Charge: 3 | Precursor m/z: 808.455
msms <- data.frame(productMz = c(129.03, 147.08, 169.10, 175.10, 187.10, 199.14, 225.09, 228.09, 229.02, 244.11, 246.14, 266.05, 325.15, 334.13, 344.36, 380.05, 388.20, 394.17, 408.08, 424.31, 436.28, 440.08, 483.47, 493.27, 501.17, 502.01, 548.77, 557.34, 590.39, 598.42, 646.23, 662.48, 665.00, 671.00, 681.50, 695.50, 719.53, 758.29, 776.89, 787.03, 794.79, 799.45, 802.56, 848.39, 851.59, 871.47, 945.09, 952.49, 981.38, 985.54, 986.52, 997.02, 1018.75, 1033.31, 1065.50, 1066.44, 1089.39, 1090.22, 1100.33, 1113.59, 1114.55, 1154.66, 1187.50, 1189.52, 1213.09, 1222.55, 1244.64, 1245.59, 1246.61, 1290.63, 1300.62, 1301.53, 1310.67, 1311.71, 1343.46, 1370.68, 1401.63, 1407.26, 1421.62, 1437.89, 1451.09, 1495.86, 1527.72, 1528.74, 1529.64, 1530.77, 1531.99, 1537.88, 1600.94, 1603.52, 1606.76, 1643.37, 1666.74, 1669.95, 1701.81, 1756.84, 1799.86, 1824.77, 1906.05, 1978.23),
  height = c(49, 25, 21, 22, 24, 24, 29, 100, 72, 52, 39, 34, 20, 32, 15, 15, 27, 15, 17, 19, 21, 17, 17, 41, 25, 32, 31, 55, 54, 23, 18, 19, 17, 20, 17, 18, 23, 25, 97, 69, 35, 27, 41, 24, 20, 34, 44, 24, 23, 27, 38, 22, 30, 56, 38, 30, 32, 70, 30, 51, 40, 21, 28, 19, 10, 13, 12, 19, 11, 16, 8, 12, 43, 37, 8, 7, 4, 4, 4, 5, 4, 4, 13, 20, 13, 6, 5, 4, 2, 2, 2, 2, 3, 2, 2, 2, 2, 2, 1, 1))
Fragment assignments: {"246.14": "y2 +QV", "501.17": "y5 +AAI", "986.52": "y9", "1310.67": "y13", "776.89": "y15^2 +NQ", "266.05": "b2 +HQ", "394.17": "b3 +K", "590.39": "b5 +PV", "344.36": "b6^2 +P", "871.47": "b8 +AL", "436.28": "b8^2", "985.54": "b9 +N", "493.27": "b9^2", "1113.59": "b10 +Q", "557.34": "b10^2", "1437.89": "b14", "719.53": "b14^2", "1033.31": "b20^2", "1089.39": "b21^2 +I", "228.09": "y2-H2O", "598.42": "y12-H2O^2", "380.05": "y7^2 or b7^2", "758.29": "y7 or b7", "802.56": "precursor-H2O^3", "1114.55": "b10 iso1", "1311.71": "y13 iso1"}
Peptide call: HQKPVPALNQPGGIVEKEAAIQV
Estimated probability: 99%
Not ruled out: none
Theoretical neutral mass: 2422.3332 Da
Cleavage: one end was not made by the enzyme

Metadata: Cleavage enzyme: trypsin. Fragmentation: HCD; instrument: Orbitrap Fusion. Low-resolution MS/MS; allow 0.5 m/z on fragment masses.